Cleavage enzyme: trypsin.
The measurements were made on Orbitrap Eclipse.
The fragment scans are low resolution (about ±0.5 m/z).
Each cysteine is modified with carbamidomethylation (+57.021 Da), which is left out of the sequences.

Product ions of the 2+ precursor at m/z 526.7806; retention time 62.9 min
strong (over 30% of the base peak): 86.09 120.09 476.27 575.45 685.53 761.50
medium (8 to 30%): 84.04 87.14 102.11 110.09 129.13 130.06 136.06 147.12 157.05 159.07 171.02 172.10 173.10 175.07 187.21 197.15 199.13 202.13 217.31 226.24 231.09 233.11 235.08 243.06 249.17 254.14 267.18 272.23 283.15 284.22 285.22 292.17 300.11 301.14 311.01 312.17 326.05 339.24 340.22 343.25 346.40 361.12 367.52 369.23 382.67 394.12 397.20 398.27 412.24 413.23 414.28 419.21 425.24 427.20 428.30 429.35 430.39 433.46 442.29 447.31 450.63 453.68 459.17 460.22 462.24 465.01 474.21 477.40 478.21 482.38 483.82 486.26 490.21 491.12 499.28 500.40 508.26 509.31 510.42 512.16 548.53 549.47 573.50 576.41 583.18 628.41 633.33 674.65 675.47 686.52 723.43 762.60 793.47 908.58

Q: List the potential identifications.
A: SGFSVVGPFR, probability 0.99

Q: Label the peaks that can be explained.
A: Imm-F = 120.09, y1 = 175.07, b3 = 292.17, b4-H2O = 361.12, y3 = 419.21, b5-H2O = 460.22, y4 = 476.27, y4 isotope = 477.40, y5 = 575.45, y5 isotope = 576.41, y7 = 761.50, y7 isotope = 762.60, y8 = 908.58

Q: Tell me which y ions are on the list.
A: y1, y3, y4, y5, y7 and y8.

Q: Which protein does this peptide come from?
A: Uncharacterized protein (TGME49_253350, S8F7L1), residues 753 to 762.

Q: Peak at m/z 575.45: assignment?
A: m/z 575.45 is identified as y5, representing the last 5 residues (VGPFR), charge 1+.